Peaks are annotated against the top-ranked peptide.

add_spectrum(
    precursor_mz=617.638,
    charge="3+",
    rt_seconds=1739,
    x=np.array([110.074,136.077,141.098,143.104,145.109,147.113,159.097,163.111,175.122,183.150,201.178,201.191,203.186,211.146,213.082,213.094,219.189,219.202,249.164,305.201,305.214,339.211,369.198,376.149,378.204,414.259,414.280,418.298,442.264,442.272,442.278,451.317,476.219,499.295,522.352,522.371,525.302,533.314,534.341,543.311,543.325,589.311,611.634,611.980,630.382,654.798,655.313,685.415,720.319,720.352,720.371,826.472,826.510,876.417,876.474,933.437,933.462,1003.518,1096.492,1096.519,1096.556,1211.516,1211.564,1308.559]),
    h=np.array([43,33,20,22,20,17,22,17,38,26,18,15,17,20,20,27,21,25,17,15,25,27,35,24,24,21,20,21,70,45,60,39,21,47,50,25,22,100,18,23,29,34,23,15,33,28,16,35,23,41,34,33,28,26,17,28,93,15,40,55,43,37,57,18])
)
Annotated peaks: 175.12 [y1 +R], 476.22 [y3 +WD], 589.31 [y4 +L], 720.35 [y5 +M], 933.46 [y8 +GGV], 1096.52 [y9 +Y], 1211.56 [y10 +N(deam)], 654.80 [y11++ +P], 442.27 [b1 +(itraq8)-H], 543.33 [b2 +T], 378.20 [b4++ +PN(deam)], 525.30 [b2-H2O], 369.20 [b4-H2O++], 414.28 [a1], 611.63 [precursor-H2O+++], 611.98 [precursor-NH3+++], 376.15 [int. PN(deam)Y], 136.08 [Y immonium], 305.21 [tag ion]
Match: (itraq8)-HTPN(deam)YGGVMLWDR (confidence 95%)
PTMs: an iTRAQ 8-plex tag on the N-terminus and deamidation on N4 | Theoretical neutral mass: 1849.9088 Da | Bond coverage: 9 of 12 | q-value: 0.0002 | Residues the ladder does not order: G6-V8, W11-D12

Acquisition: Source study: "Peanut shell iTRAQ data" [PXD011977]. The sample material stems from Arachis hypogaea. Recorded for this sample: run type: fraction series; material: shell; extract: high-pH reversed-phase peptide fraction; itraq channels: mixed treatment conditions. Proteins were cut into peptides with trypsin. Acquired on TripleTOF 5600.